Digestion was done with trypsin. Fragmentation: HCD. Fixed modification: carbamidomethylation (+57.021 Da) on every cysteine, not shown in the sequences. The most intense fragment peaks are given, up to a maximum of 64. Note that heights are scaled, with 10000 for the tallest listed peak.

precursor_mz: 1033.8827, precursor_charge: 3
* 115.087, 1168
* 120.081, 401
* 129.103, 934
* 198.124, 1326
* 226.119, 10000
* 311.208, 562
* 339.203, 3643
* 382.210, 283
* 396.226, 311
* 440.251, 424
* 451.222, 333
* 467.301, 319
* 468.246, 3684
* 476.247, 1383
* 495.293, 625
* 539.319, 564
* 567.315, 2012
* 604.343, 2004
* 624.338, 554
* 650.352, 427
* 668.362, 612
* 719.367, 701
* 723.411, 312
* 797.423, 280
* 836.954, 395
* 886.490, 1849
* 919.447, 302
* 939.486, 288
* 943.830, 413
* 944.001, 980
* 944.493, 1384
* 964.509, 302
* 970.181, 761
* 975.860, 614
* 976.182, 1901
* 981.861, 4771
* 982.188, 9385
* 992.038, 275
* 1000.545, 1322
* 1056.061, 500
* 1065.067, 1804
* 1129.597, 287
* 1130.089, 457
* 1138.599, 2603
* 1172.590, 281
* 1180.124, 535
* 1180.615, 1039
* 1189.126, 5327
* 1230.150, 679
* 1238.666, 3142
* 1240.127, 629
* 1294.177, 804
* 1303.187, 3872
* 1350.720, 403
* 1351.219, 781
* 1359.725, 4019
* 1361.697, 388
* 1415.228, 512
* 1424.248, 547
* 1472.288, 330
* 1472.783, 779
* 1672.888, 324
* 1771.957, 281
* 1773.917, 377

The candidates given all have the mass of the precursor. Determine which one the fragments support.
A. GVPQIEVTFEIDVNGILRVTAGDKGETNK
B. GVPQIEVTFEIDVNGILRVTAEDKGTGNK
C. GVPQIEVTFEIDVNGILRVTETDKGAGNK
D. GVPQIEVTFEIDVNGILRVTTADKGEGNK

GVPQIEVTFEIDVNGILRVTAEDKGTGNK, candidate B.

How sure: almost certain, 99%
Ions assigned: [(120.081, "Imm-F"), (129.103, "a2"), (198.124, "internal PQ-CO"), (226.119, "internal PQ"), (339.203, "internal PQI"), (382.210, "b4"), (451.222, "y9-H2O^2"), (467.301, "a5"), (468.246, "internal PQIE"), (476.247, "y5"), (495.293, "b5"), (567.315, "internal PQIEV"), (604.343, "y6"), (624.338, "b6"), (668.362, "internal PQIEVT"), (719.367, "y7"), (723.411, "b7"), (836.954, "y16^2"), (886.490, "y17^2"), (919.447, "y9"), (944.001, "y18^2"), (981.861, "y27^3"), (982.188, "y27^3 M+1"), (992.038, "y19-NH3^2"), (1000.545, "y19^2"), (1056.061, "y20-H2O^2"), (1065.067, "y20^2"), (1129.597, "y21-H2O^2"), (1130.089, "y21-NH3^2"), (1138.599, "y21^2"), (1180.124, "y22-H2O^2"), (1180.615, "y22-NH3^2"), (1189.126, "y22^2"), (1230.150, "y23-NH3^2"), (1238.666, "y23^2"), (1240.127, "b23-NH3^2"), (1294.177, "y24-H2O^2"), (1303.187, "y24^2"), (1350.720, "y25-H2O^2"), (1351.219, "y25-NH3^2"), (1359.725, "y25^2"), (1415.228, "y26-NH3^2"), (1472.288, "y27^2"), (1472.783, "y27^2 M+1"), (1672.888, "y16"), (1771.957, "y17")]